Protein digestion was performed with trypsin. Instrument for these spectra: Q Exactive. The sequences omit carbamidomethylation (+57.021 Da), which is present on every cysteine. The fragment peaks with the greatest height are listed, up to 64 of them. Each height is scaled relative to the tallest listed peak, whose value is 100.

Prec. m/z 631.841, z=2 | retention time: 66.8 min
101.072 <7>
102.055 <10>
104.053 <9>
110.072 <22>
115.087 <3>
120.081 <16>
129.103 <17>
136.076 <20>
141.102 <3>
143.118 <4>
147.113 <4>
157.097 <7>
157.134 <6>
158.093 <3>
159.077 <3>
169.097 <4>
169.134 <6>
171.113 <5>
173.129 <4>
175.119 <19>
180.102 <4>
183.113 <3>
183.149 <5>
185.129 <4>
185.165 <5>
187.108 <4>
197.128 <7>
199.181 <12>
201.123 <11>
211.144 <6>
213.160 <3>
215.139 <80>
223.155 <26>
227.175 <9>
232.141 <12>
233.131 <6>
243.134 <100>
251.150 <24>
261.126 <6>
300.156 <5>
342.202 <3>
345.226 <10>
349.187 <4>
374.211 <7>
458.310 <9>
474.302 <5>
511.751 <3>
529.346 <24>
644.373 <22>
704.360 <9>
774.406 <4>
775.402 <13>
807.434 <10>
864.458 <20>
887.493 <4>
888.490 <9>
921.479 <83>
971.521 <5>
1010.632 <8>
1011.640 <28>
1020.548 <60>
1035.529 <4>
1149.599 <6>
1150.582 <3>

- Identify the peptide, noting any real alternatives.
  LEVGGYDALLGR
Estimated confidence: firm, 99%

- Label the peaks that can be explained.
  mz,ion
243.13,b2
921.48,y9
215.14,a2
1020.55,y10
529.35,y5
644.37,y6
864.46,y8
136.08,Y immonium
175.12,y1
129.10,internal VG-CO
232.14,y2
199.18,internal LL-CO
345.23,y3
102.06,E immonium
807.43,y7
458.31,y4
227.18,internal LL
157.10,internal VG
157.13,internal AL-CO
1149.60,y11
300.16,internal DAL
171.11,internal LG
185.13,internal AL
143.12,internal LG-CO
342.20,b3
158.09,y1-NH3

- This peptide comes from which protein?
  PIG-L family deacetylase (MXAN_6192, Q1CZ50), residues 247 to 258.

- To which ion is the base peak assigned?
  It is b2 at m/z 243.134: the first 2 residues (LE), charge 1+.